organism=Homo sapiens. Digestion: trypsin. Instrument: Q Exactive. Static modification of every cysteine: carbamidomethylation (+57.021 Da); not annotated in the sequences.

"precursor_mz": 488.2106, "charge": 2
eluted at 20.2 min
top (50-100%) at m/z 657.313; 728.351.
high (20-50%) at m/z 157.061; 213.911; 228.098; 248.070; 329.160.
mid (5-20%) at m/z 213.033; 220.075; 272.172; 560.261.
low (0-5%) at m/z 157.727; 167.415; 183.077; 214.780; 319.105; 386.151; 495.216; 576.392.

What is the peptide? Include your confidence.
SCAPCQPR [98%]

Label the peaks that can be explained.
220.08  a2
248.07  b2
272.17  y2
319.11  b3
329.16  y5++
386.15  internal PCQ
560.26  y4
657.31  y5
728.35  y6

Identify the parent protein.
Keratin, type II cuticular Hb5 (KRT85, P78386), residues 485 to 492.